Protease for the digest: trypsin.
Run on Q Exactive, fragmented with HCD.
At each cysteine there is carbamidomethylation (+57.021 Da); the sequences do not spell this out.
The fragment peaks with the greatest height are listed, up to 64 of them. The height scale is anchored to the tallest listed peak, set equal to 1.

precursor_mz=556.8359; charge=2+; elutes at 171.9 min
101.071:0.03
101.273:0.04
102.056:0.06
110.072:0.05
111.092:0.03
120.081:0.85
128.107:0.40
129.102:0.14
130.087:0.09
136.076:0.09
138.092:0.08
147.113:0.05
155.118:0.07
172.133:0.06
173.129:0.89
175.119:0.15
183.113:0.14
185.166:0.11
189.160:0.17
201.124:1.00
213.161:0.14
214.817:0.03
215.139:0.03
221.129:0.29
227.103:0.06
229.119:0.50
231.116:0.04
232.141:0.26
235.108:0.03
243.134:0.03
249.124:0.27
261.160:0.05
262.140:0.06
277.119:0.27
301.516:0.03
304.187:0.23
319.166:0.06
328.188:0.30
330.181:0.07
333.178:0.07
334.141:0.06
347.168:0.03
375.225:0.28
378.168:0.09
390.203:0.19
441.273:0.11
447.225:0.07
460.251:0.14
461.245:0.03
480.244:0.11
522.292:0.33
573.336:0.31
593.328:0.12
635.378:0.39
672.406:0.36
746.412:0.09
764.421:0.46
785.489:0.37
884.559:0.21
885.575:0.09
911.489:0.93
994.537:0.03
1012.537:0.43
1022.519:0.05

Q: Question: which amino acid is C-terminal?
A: Arginine (R)

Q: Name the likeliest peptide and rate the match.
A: DIVLVLIDGR - 99%

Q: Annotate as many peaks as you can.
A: 175.12 -> y1; 201.12 -> a2; 229.12 -> b2; 232.14 -> y2; 328.19 -> b3; 347.17 -> y3; 441.27 -> b4; 460.25 -> y4; 573.34 -> y5; 672.41 -> y6; 785.49 -> y7; 884.56 -> y8

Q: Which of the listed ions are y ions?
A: y1, y2, y3, y4, y5, y6, y7 and y8.

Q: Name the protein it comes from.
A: LTD domain-containing protein (LOC416755, A0A8V0Z0T4, Gallus gallus), residues 251 to 260.